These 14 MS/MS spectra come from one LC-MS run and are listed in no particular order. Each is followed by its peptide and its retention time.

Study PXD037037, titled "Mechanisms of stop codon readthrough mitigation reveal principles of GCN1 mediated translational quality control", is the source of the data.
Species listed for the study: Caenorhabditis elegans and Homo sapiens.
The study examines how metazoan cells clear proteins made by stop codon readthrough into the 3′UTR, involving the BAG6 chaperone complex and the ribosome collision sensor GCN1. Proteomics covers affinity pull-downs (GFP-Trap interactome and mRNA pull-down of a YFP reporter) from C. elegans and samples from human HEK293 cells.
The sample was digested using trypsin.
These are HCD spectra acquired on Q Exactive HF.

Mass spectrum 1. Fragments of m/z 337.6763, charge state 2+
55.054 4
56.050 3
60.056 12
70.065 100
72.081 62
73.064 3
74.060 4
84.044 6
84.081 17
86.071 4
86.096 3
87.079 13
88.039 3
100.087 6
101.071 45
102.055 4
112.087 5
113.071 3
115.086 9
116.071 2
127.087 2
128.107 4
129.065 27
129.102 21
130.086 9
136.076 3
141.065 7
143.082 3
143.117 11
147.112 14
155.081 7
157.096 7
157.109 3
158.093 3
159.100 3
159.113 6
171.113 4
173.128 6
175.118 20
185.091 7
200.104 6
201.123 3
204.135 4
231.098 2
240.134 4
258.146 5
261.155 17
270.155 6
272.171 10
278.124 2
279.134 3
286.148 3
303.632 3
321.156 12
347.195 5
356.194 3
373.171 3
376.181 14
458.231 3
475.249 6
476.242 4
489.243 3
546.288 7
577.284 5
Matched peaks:
147.11: y1 +K
204.14: y2 +G
261.16: y3 +G
376.18: y4 +D
475.25: y5 +V
546.29: y6 +A
129.07: b2 +GA
200.10: b3 +A
129.10: y1-H2O
130.09: y1-NH3
101.07: a2
72.08: V immonium
84.08: K-NH3 immonium
88.04: D immonium
Putative peptide: GAAVDGGK
Confidence: 99%
Recorded at 3.5 min

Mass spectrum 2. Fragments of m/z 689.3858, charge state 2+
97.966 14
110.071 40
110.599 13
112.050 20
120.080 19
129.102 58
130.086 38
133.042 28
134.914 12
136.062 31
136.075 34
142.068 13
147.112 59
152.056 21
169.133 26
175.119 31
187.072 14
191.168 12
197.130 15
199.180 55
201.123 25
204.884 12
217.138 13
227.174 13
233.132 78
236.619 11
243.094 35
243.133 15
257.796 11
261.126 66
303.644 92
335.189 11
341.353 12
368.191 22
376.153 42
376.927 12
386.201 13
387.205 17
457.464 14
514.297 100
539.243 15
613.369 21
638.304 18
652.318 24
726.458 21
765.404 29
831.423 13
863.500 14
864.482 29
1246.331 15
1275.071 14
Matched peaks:
147.11: y1 +K
514.30: y5
613.37: y6 +V
726.46: y7 +I
863.50: y8 +H
227.17: b2 +LI
387.21: b3 +C[+57.0215]
652.32: b5 +QH
765.40: b6 +I
864.48: b7 +V
129.10: y1-H2O
130.09: y1-NH3
199.18: a2
368.19: internal VPGN
110.07: H immonium
133.04: C(cam) immonium
Putative peptide: LIC[+57.0215]QHIVPGNVK
Confidence: 99%
Recorded at 45.4 min

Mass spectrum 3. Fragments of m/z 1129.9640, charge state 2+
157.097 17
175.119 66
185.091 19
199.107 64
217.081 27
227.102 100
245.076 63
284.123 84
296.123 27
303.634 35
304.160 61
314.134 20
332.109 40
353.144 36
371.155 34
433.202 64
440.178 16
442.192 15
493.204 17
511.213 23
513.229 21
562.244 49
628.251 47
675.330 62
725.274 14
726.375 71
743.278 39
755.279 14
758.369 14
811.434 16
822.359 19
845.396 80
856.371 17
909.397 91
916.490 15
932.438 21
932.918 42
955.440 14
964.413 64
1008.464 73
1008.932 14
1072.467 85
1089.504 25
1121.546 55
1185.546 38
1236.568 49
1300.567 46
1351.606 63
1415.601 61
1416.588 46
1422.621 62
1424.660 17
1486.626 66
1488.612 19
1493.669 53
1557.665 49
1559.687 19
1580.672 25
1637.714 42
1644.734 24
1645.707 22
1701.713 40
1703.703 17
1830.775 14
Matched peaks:
175.12: y1 +R
304.16: y2 +E
433.20: y3 +E
562.24: y4 +E
675.33: y5 +L
822.36: y6 +M[+15.9949]
909.40: y7 +S
1072.47: y8 +Y
1185.55: y9 +L
1300.57: y10 +D
1415.60: y11 +D
1486.63: y12 +A
1557.67: y13 +A
1701.71: y15 +GS
1830.78: y16 +E
964.41: y17^2 +P
245.08: b2 +DE
332.11: b3 +S
758.37: y6-CH4SO
845.40: y7-CH4SO
1008.46: y8-CH4SO
1121.55: y9-CH4SO
1236.57: y10-CH4SO
1351.61: y11-CH4SO
1493.67: y13-CH4SO
755.28: b8-H2O
217.08: a2
157.10: internal SP-CO
185.09: internal SP
199.11: internal PE-CO
227.10: internal PE
284.12: internal PEG
296.12: internal ESP-H2O
314.13: internal ESP
371.16: internal SPEG
442.19: internal PEGSA
513.23: internal PEGSAA
Putative peptide: DESPEGSAADDLYSM[+15.9949]LEEER
Confidence: 99%
Recorded at 86.0 min

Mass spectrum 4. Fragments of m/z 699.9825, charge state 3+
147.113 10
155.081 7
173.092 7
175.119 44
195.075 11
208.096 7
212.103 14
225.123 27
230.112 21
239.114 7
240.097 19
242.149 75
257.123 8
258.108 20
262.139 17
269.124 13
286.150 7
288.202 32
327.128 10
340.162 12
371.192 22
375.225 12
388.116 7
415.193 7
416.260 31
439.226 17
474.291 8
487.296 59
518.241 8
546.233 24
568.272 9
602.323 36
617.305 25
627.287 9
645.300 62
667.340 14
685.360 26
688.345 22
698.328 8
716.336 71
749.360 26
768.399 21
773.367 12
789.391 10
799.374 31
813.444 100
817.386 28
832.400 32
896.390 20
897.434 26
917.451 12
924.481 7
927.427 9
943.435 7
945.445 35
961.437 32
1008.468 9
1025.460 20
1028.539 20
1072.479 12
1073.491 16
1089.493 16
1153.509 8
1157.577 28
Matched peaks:
175.12: y1 +R
288.20: y2 +L
416.26: y3 +Q
487.30: y4 +A
602.32: y5 +D
749.36: y6 +M[+15.9949]
896.39: y7 +M[+15.9949]
286.15: b2 +ER
415.19: b3 +E
208.10: b3^2
546.23: b4 +M
645.30: b5 +V
716.34: b6 +A
817.39: b7 +T
945.45: b8 +Q
1073.49: b9 +Q
685.36: y6-CH4SO
832.40: y7-CH4SO
961.44: y8-CH4SO
1089.49: y9-CH4SO
269.12: b2-NH3
627.29: b5-H2O
698.33: b6-H2O
799.37: b7-H2O
927.43: b8-H2O
518.24: a4
617.31: a5
688.35: a6
789.39: a7
917.45: a8
155.08: internal AT-H2O
173.09: internal AT
212.10: internal TQ-H2O
230.11: internal TQ
240.10: internal QE-H2O
242.15: internal QL
257.12: internal QQ
258.11: internal QE
Putative peptide: EREMVATQQEM[+15.9949]M[+15.9949]DAQLR
Confidence: 99%
Recorded at 35.9 min

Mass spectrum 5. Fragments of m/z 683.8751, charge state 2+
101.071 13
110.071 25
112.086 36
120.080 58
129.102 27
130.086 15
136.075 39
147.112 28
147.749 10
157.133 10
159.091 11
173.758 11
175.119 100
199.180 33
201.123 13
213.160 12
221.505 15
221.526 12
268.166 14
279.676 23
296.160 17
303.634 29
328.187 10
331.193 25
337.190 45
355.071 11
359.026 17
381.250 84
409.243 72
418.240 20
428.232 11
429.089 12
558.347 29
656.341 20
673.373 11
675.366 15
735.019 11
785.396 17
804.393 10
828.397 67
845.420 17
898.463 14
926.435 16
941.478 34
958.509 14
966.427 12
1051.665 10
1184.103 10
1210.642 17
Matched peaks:
175.12: y1 +R
558.35: y4 +INR
673.37: y5 +D
845.42: y7 +GD
958.51: y8 +I
296.16: b3 +[-17.0265]-QLA
409.24: b4 +I
428.23: y3-NH3
656.34: y5-NH3
828.40: y7-NH3
941.48: y8-NH3
268.17: a3
381.25: a4
675.37: precursor-NH3^2
101.07: Q immonium
112.09: R-NH3 immonium
Putative peptide: [-17.0265]-QLAIIGDDINRR
Confidence: 99%
Recorded at 84.3 min

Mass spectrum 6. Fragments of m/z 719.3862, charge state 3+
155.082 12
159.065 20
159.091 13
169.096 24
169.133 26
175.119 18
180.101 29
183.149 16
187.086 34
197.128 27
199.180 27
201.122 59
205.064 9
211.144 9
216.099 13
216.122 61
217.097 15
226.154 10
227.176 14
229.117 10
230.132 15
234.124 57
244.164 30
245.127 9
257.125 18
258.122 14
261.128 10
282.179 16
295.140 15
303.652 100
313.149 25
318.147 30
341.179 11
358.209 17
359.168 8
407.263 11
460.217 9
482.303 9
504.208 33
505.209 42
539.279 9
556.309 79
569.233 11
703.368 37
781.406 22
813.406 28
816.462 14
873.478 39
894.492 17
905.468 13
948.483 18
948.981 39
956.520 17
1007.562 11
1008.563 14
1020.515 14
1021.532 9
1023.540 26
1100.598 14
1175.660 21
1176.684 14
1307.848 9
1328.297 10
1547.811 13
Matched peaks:
244.16: y2 +PK
358.21: y3 +N
230.13: y4^2 +T
556.31: y5 +P
703.37: y6 +F
816.46: y7 +L
873.48: y8 +G
1020.52: y9 +M[+15.9949]
227.18: b2 +LL
813.41: b7
1023.54: b9 +PL
226.15: y2-H2O
341.18: y3-NH3
539.28: y5-NH3
956.52: y9-CH4SO
199.18: a2
295.14: internal PTN-H2O
313.15: internal PTN
318.15: internal LM[+15.9949]G
460.22: internal FPTN
Putative peptide: LLQQSQDPLLM[+15.9949]GLFPTNPK
Confidence: 99%
Recorded at 108.1 min

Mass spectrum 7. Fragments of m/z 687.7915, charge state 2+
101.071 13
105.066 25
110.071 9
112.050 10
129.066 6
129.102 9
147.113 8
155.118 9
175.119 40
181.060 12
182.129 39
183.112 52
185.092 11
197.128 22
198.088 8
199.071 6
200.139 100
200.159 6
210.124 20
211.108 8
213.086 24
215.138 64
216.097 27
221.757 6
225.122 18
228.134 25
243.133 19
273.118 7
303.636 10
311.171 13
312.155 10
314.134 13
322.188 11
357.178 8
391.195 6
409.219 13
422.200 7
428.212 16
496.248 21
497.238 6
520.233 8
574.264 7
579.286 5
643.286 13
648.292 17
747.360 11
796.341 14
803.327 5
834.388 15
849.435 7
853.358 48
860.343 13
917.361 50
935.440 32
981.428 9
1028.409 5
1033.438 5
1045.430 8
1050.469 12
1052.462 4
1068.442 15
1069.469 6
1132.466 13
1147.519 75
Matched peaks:
175.12: y1 +R
322.19: y2 +F
409.22: y3 +S
496.25: y4 +S
643.29: y5 +M[+15.9949]
803.33: y6 +C[+57.0215]
860.34: y7 +G
917.36: y8 +G
1045.43: y9 +Q
1132.47: y10 +S
243.13: b2 +EL
579.29: y5-CH4SO
796.34: y7-CH4SO
853.36: y8-CH4SO
981.43: y9-CH4SO
1028.41: y9-NH3
225.12: b2-H2O
312.16: b3-H2O
497.24: b5-H2O
215.14: a2
273.12: internal SQG
101.07: Q immonium
Putative peptide: ELSQGGC[+57.0215]M[+15.9949]SSFR
Confidence: 99%
Recorded at 28.2 min

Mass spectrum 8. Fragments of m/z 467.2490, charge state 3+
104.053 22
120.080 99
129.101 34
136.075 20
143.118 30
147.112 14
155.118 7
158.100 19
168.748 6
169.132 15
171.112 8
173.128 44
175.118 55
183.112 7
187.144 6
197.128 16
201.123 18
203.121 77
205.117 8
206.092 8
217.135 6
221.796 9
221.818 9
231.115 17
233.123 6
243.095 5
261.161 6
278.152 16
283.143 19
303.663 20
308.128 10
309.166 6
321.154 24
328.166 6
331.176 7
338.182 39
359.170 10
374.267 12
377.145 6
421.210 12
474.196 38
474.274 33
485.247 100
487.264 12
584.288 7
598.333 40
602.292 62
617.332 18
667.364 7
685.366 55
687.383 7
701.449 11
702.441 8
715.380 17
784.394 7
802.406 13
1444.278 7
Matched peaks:
175.12: y1 +R
338.18: y2 +Y
485.25: y3 +F
598.33: y4 +L
685.37: y5 +S
487.26: b5
602.29: b6 +D
715.38: b7 +I
802.41: b8 +S
321.15: y2-NH3
584.29: b6-H2O
784.39: b8-H2O
687.38: a7
173.13: internal IS-CO
183.11: internal IS-H2O
201.12: internal IS
261.16: internal LF
359.17: internal PGGF
377.15: internal GGFD
474.20: internal PGGFD
120.08: F immonium
136.08: Y immonium
Putative peptide: KPGGFDISLFYR
Confidence: 99%
Recorded at 86.1 min

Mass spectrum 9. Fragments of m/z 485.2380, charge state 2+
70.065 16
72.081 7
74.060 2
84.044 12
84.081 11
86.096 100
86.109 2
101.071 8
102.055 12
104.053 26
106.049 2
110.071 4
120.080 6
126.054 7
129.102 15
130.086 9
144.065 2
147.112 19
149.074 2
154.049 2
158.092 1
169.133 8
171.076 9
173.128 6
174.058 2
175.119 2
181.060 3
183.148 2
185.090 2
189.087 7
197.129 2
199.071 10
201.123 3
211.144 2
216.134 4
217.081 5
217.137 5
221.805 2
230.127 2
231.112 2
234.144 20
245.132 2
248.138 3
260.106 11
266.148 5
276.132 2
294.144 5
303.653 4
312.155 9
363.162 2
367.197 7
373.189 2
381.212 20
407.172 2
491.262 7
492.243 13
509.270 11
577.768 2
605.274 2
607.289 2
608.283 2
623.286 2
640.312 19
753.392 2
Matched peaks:
147.11: y1 +K
234.14: y2 +S
381.21: y3 +F
509.27: y4 +Q
640.31: y5 +M
753.39: y6 +L
217.08: b2 +ES
129.10: y1-H2O
130.09: y1-NH3
216.13: y2-H2O
491.26: y4-H2O
492.24: y4-NH3
623.29: y5-NH3
199.07: b2-H2O
312.16: b3-H2O
102.06: a1
189.09: a2
173.13: internal SL-CO
201.12: internal SL
217.14: internal LM-CO
245.13: internal LM
248.14: internal QF-CO
260.11: internal MQ
276.13: internal QF
363.16: internal QFS
373.19: internal LMQ
407.17: internal MQF
84.04: E-H2O immonium
84.08: K-NH3 immonium
86.10: L/I immonium
101.07: Q immonium
104.05: M immonium
120.08: F immonium
Putative peptide: ESLMQFSK
Confidence: 90%
Could also be: TDRHPESK 5%
The evidence is split between these peptides.
Recorded at 51.0 min

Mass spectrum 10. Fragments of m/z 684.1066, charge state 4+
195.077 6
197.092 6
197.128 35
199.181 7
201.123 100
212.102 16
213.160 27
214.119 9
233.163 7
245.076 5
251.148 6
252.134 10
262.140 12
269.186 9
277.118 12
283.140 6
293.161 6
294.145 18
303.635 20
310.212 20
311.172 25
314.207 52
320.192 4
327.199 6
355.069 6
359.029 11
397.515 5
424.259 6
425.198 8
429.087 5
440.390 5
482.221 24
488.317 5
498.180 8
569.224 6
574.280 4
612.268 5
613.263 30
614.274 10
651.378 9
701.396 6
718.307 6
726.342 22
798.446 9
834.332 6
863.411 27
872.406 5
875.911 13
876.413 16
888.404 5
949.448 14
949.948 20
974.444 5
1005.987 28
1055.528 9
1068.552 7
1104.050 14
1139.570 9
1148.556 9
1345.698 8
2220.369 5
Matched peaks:
262.14: y2 +DK
425.20: y3 +Y
482.22: y4 +G
613.26: y5 +M
726.34: y6 +L
863.41: y7 +H
1139.57: y9 +YI
875.91: y14^2
949.45: y15^2 +F
1005.99: y16^2 +L
1055.53: y17^2 +V
1104.05: y18^2 +P
201.12: b2 +SL
314.21: b3 +L
197.13: internal PV
212.10: internal NP
213.16: internal LV
214.12: internal VN
245.08: internal ED
251.15: internal IH
310.21: internal PVL
311.17: internal VNP
327.20: internal LVN
612.27: internal PNRED
876.41: y14^2 13C
949.95: y15^2 13C
Putative peptide: SLLVNPVLFPNREDYIHLMGYDK
Confidence: 99%
Recorded at 110.5 min

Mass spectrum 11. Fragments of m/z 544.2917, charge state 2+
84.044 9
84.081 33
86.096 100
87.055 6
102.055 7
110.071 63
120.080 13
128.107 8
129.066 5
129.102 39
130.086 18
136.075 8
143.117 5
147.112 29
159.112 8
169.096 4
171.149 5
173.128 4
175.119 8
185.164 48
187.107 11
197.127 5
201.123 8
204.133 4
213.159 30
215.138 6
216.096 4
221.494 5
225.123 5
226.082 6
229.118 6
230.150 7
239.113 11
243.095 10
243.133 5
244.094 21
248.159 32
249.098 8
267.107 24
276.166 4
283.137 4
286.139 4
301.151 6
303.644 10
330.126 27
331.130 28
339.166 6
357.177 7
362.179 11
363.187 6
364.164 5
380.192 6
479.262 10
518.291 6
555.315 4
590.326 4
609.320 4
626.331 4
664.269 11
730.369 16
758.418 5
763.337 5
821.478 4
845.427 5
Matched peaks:
147.11: y1 +K
248.16: y2 +T
363.19: y3 +D
609.32: y5 +FV
821.48: y7 +LV
267.11: b2 +HE
380.19: b3 +L
479.26: b4 +V
626.33: b5 +F
129.10: y1-H2O
130.09: y1-NH3
230.15: y2-H2O
249.10: b2-H2O
362.18: b3-H2O
239.11: a2
185.16: internal LV-CO
213.16: internal LV
215.14: internal EL-CO
225.12: internal EL-H2O
243.13: internal EL
84.04: E-H2O immonium
84.08: K-NH3 immonium
86.10: L/I immonium
102.06: E immonium
110.07: H immonium
120.08: F immonium
Putative peptide: HELVFVDTK
Confidence: 99%
Recorded at 47.0 min

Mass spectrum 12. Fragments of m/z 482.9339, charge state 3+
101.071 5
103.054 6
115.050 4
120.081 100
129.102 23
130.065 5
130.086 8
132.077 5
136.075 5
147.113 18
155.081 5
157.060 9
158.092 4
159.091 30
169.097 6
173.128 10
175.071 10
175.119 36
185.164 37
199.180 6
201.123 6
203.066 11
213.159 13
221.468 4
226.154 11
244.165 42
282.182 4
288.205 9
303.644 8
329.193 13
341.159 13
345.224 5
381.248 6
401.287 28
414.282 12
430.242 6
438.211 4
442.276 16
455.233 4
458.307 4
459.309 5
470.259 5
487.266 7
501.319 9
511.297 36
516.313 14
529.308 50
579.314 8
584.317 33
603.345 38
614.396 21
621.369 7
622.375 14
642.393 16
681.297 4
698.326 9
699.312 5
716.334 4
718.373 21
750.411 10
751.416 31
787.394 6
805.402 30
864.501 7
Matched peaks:
175.12: y1 +R
288.21: y2 +L
401.29: y3 +L
516.31: y4 +D
603.35: y5 +S
718.37: y6 +D
805.40: y7 +S
329.19: b3 +RAT
442.28: b4 +I
529.31: b5 +S
642.39: b6 +L
158.09: y1-NH3
787.39: y7-H2O
511.30: b5-H2O
414.28: a4
614.40: a6
Putative peptide: RATISLSDSDLLR
Confidence: 99%
Probable second peptide in the scan: KWENGTFPGWPK (3+), giving y1 147.11, y2 244.17, y3 430.24, y4 487.27, y5 584.32, b6 716.33
Recorded at 65.8 min

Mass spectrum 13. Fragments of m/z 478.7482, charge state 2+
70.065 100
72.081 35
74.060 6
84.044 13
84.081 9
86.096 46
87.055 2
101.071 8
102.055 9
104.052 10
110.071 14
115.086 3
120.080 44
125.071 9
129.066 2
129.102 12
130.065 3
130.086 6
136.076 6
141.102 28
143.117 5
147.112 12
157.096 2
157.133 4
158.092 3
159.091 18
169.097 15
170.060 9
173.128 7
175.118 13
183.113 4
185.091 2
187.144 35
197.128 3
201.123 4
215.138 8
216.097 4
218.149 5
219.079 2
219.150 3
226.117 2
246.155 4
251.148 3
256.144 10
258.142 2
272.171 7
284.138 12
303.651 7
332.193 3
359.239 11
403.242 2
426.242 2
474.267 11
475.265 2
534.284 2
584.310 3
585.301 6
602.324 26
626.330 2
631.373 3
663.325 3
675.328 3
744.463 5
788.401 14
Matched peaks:
175.12: y1 +R
246.16: y2 +A
359.24: y3 +L
474.27: y4 +D
602.32: y5 +Q
788.40: y6 +W
169.10: b2 +AP
158.09: y1-NH3
584.31: y5-H2O
585.30: y5-NH3
141.10: a2
256.14: internal PW-CO
284.14: internal PW
70.07: P immonium
84.04: Q-NH3 immonium
86.10: L/I immonium
101.07: Q immonium
159.09: W immonium
Putative peptide: APWQDLAR
Confidence: 99%
Probable second peptide in the scan: RFVMEVEVDGQK (3+), giving y1 147.11, y3 332.19, b3 403.24, b4 534.28, b5 663.33, y6 675.33
Recorded at 54.2 min

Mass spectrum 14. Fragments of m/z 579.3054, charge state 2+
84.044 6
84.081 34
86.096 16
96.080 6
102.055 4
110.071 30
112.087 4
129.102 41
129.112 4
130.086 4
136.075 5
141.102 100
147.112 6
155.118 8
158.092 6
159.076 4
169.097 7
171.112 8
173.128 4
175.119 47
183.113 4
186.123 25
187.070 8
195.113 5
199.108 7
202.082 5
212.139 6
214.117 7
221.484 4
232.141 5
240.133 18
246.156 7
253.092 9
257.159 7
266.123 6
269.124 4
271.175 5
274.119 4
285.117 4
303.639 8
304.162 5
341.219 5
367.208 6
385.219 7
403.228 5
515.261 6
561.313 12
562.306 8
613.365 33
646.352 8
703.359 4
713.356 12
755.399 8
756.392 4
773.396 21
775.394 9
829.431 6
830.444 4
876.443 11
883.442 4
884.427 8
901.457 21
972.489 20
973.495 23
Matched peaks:
175.12: y1 +R
304.16: y2 +E
773.40: y6
901.46: y7 +Q
257.16: b2 +QK
385.22: b3 +Q
158.09: y1-NH3
883.44: y7-H2O
884.43: y7-NH3
240.13: b2-NH3
367.21: b3-H2O
84.04: E-H2O immonium
84.08: K-NH3 immonium
102.06: E immonium
112.09: R-NH3 immonium
129.11: R immonium
Putative peptide: QKQRPSEER
Confidence: 90%
Recorded at 15.4 min